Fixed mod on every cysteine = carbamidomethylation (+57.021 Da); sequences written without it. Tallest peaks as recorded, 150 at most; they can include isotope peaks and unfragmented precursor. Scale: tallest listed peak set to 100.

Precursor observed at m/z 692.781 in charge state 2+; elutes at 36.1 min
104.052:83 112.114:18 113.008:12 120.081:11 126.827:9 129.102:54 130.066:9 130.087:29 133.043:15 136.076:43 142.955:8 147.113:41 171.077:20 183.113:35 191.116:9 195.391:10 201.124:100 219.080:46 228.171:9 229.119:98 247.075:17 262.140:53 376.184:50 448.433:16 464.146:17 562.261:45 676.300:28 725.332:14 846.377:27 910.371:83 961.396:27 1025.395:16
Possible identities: {"IDMDSM[Oxidation]NWNDK": "confident"}
PTMs: oxidation on M6 | Chemical formula: C56H85N15O22S2 | Residues whose order the peaks leave open: I1-D2, S5-M6
Fragment matches:
201.124	a2
229.119	b2
104.052	Imm-M
910.371	y7
129.102	y1-H2O
262.140	y2
376.184	y3
219.080	DM-CO internal
562.261	y4
147.113	y1
130.087	y1-NH3
676.300	y5
961.396	y8-CH4SO
846.377	y7-CH4SO
247.075	DM internal
464.146	DSM[Oxidation]N internal
1025.395	y8

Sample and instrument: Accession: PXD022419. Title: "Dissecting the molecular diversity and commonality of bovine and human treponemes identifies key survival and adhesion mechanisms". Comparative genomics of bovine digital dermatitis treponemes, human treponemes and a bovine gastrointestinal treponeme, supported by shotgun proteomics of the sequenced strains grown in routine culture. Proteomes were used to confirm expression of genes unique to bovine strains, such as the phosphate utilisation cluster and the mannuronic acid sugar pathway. Conditions of this sample: organism: Treponema pedis; material: cell pellet. The protease used was trypsin. MS instrument: Q Exactive.